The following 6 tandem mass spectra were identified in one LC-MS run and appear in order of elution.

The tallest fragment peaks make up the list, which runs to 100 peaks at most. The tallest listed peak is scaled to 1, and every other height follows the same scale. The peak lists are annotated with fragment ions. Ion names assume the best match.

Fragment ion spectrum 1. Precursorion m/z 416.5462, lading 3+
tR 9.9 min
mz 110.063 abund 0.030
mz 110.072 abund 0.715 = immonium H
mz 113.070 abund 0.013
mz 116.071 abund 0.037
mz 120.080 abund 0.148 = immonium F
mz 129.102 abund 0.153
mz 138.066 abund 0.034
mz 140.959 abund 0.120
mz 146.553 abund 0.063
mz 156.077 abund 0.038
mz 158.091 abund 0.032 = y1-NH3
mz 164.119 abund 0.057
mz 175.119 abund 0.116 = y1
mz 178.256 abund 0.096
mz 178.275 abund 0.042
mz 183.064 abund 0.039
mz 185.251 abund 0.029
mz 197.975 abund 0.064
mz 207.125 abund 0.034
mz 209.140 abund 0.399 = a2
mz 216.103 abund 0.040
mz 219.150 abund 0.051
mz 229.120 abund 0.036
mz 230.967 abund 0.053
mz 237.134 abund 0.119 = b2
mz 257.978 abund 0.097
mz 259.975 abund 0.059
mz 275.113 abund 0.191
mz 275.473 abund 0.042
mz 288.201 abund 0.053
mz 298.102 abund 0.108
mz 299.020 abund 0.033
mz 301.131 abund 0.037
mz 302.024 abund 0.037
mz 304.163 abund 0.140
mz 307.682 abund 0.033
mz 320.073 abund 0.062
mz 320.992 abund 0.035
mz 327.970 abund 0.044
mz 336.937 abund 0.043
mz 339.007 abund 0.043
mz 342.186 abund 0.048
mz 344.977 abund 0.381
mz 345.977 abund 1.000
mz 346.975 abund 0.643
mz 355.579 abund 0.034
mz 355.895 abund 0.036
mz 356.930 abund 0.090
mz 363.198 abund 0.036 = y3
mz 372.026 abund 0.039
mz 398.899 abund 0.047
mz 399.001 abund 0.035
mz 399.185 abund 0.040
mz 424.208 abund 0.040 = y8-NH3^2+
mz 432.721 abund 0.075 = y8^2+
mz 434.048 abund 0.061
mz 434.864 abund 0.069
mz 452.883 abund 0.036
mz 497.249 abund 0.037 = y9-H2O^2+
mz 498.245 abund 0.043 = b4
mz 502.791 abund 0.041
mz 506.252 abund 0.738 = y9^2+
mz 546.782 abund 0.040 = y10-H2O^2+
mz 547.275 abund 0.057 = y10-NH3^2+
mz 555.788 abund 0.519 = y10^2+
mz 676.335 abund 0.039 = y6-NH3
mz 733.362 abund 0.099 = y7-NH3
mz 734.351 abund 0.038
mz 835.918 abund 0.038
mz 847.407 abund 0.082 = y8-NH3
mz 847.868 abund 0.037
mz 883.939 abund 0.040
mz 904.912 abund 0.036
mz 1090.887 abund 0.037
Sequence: HVFNGSSRSTR
Confidence: 0.99
Backbone bonds with an ion: 6 of 10

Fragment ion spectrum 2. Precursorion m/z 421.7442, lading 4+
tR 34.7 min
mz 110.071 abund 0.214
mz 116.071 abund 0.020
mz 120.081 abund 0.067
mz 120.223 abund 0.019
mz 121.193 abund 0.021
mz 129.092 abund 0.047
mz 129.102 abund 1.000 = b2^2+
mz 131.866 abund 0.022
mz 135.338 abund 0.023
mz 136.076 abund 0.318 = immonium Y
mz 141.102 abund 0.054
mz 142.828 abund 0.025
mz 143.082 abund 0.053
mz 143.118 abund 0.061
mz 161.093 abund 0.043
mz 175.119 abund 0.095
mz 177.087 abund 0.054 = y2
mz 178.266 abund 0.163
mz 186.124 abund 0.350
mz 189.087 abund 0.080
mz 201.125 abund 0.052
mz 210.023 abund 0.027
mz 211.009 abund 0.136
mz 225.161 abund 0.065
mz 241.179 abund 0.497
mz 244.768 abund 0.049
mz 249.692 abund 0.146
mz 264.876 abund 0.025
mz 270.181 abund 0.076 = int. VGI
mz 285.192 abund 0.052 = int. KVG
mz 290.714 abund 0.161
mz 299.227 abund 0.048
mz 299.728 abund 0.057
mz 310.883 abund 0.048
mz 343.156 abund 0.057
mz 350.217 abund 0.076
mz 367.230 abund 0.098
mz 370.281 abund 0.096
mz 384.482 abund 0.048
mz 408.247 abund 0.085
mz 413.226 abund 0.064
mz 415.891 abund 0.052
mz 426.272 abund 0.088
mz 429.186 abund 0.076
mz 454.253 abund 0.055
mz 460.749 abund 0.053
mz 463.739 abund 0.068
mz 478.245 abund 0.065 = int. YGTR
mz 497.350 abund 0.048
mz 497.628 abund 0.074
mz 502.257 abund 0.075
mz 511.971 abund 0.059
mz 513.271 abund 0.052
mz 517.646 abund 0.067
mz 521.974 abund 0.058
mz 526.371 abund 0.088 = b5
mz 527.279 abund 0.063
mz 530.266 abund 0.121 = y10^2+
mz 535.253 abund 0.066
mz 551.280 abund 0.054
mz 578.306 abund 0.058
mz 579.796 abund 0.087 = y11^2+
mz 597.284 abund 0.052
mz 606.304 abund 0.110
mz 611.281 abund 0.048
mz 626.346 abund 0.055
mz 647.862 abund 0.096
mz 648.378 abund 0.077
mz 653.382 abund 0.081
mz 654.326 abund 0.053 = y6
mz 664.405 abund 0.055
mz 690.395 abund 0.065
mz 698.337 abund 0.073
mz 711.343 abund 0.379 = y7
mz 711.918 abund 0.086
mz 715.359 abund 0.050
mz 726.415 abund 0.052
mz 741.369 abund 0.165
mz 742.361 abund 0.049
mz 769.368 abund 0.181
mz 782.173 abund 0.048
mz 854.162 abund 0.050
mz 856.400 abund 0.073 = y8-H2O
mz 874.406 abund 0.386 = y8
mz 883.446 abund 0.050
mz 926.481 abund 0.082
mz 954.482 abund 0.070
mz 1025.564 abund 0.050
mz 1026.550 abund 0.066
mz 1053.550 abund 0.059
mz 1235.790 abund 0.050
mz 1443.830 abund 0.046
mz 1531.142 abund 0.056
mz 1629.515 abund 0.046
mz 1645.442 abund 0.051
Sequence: KKVGIVGKYGTRYGAS
Confidence: 0.90
Backbone bonds with an ion: 7 of 15

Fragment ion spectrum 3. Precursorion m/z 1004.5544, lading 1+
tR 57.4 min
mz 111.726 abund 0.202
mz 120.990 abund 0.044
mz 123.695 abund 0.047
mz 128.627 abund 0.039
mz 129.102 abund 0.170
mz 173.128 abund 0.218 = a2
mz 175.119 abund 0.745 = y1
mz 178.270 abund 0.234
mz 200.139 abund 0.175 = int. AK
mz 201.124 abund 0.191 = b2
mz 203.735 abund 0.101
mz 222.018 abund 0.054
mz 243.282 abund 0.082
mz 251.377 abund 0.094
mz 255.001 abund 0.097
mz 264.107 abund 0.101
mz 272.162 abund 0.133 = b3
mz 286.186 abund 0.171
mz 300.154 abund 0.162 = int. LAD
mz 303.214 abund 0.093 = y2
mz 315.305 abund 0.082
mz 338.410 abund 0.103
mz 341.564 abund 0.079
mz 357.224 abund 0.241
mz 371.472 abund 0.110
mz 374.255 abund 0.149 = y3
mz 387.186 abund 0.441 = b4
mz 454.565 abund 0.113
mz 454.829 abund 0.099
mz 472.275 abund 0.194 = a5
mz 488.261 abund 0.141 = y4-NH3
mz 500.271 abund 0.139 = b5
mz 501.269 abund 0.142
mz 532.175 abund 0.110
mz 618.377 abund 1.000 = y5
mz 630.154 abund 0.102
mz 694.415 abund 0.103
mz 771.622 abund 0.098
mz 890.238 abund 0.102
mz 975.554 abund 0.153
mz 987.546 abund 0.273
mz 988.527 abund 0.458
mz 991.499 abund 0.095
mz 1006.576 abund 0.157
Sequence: SLADIMAKR
Confidence: 0.99
Backbone bonds with an ion: 7 of 8

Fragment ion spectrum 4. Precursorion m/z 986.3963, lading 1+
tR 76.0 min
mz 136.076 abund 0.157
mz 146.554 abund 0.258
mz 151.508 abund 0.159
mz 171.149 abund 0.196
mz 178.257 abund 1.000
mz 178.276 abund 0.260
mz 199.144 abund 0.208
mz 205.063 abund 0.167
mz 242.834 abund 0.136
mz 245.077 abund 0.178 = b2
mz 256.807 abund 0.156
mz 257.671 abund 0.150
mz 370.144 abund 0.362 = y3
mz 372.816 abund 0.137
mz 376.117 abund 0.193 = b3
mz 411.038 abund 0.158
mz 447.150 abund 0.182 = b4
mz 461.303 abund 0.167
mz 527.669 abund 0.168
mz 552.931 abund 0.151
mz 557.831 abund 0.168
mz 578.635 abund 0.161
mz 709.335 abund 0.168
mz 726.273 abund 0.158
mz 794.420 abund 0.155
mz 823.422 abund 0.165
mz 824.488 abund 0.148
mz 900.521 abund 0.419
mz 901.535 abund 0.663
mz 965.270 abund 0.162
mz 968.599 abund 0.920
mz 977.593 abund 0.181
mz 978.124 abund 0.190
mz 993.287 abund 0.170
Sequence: DEMAAVM(+15.99)GF
Confidence: 0.90
Backbone bonds with an ion: 4 of 8

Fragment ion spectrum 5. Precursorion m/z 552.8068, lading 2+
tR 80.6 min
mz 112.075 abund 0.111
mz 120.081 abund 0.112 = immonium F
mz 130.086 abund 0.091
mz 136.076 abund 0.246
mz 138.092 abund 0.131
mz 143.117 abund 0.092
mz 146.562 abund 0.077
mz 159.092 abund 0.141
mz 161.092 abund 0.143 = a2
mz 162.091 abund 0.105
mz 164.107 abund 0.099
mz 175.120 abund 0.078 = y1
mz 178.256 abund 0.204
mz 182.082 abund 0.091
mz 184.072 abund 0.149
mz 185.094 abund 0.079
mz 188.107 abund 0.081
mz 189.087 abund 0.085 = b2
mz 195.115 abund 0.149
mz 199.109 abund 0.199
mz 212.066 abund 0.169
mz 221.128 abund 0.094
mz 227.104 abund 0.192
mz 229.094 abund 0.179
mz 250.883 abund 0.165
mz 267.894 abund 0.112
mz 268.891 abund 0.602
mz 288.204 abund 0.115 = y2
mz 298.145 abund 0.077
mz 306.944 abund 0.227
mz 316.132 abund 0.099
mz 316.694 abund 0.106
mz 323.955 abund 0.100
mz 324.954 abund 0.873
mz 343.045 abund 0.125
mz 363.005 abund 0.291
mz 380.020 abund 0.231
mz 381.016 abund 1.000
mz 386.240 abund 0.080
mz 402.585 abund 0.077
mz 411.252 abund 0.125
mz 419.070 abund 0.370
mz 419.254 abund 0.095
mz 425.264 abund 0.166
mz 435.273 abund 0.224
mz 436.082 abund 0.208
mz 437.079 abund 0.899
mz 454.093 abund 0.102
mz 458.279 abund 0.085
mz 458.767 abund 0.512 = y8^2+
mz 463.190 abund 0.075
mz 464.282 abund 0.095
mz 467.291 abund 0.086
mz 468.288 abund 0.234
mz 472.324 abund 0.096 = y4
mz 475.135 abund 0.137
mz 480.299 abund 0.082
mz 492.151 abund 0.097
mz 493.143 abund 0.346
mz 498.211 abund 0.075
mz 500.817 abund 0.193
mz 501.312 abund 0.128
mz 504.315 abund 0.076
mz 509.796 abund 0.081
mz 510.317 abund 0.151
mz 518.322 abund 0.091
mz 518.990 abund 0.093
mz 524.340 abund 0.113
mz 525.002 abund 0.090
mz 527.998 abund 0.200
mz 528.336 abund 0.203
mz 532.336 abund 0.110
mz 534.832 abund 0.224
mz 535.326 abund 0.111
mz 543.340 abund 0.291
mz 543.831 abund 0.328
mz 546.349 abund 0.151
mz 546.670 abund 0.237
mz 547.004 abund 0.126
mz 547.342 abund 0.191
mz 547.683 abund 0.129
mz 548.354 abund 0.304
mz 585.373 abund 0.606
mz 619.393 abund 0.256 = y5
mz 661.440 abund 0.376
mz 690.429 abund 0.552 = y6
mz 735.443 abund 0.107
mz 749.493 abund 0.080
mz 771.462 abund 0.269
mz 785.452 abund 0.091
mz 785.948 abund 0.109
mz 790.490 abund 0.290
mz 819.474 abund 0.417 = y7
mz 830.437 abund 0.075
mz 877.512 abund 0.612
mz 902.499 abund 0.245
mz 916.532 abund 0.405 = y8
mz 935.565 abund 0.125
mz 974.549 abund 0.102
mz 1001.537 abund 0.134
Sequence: TSPEAFLALR
Confidence: 0.90
Backbone bonds with an ion: 7 of 9

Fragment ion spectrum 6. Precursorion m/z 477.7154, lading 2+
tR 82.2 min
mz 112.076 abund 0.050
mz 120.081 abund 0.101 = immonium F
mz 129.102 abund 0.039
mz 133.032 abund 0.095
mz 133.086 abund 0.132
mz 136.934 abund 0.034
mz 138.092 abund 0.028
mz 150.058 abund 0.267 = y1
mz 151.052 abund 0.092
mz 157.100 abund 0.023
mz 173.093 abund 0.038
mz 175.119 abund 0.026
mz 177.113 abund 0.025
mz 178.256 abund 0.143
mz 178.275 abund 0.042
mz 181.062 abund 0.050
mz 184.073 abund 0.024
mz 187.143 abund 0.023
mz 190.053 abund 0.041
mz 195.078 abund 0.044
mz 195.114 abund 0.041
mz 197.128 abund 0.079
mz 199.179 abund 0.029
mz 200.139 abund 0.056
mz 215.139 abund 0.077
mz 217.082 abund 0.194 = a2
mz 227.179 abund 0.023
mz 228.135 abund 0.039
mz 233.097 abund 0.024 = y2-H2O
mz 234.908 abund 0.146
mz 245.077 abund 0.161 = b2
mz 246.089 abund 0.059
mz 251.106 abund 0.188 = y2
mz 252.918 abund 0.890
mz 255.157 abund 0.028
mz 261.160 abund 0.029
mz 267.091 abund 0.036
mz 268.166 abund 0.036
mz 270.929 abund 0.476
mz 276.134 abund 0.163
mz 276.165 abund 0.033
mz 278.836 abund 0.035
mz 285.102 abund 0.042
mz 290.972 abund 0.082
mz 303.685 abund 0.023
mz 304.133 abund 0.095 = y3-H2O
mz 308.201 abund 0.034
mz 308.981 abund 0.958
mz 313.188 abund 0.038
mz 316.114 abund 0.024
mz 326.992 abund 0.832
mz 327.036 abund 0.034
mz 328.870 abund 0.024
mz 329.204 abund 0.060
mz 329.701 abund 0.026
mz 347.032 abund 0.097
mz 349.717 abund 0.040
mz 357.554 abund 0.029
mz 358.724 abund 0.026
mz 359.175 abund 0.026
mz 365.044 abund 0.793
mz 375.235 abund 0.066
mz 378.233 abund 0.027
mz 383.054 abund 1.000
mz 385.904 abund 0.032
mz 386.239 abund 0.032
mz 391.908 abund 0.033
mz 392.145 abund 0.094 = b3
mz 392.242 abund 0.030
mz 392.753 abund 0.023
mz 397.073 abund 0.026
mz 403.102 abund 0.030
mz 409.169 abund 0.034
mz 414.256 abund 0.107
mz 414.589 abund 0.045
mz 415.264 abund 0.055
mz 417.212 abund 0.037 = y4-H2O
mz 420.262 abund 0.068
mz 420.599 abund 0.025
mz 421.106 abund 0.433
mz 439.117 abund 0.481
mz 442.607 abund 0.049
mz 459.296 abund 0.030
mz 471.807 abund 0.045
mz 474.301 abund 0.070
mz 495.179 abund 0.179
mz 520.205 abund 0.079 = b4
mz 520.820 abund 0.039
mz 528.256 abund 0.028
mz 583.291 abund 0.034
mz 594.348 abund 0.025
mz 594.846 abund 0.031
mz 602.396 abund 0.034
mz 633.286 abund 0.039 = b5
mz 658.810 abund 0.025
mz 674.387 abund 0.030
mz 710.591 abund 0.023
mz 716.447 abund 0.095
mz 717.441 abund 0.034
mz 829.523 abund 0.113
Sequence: DEFQIATM
Confidence: 0.90
Backbone bonds with an ion: 6 of 7
Looks chimeric with: ELMNILNKVVTR [z=3] - y1 175.119, y2 276.165, y3 375.235, y4 474.301, y5 602.396, y6 716.447, y7 829.523

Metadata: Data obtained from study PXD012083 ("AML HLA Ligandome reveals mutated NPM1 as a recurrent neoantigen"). Taxonomy: Homo sapiens. Sample conditions: clinical group: acute myeloid leukemia; extract: HLA-bound peptides (immunoprecipitation). The experiment did not involve protease digestion of the sample. Fragmentation was carried out by HCD.